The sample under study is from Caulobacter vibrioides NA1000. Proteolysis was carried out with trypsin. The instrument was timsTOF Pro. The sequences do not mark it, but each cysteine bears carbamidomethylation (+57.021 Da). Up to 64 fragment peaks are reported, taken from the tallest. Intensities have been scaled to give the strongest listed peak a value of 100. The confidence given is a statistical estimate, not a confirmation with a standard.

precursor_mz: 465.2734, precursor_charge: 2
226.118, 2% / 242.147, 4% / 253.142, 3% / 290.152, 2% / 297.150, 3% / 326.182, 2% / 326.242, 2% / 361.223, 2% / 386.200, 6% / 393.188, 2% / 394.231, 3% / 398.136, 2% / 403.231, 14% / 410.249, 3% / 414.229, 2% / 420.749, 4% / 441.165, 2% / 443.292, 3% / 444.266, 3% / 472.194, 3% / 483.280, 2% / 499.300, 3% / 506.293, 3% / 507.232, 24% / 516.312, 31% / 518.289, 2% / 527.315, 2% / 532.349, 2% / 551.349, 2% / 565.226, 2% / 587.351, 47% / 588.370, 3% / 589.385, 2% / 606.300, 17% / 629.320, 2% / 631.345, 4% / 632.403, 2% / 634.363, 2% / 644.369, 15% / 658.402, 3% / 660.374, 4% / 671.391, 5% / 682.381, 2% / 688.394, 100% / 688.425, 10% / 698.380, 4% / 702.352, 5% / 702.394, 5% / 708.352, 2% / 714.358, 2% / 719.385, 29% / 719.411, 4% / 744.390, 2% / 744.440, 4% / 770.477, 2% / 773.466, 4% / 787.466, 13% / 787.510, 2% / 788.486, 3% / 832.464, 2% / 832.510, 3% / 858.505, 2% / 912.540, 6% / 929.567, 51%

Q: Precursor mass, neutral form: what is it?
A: Taking the proton mass 1.00728 off the m/z and then multiplying by 2 gives 928.532 Da.

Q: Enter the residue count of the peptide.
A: Its length is 9 residues.

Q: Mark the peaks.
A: {"y3+ +IDR": 403.231, "y4+ +L": 516.312, "y5+ +A": 587.351, "y6+ +T": 688.394, "y7+ +V": 787.466, "y7++": 394.231, "y8+ +A": 858.505, "b3+ +AAV": 242.147, "b5+ +TA": 414.229, "b6+ +L": 527.315, "y3-NH3+": 386.200, "y8-H2O++": 420.749}

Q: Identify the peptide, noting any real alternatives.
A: {"AAVTALIDR": "99%"}

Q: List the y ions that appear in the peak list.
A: y3, y4, y5, y6, y7 and y8.

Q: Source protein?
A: Acetyltransferase (CCNA_00410, A0A0H3C4I8), residues 25 to 33.

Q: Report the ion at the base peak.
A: For m/z 688.394, the assignment is y6+: the last 6 residues (TALIDR), charge 1+.

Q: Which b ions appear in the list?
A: b3, b5 and b6.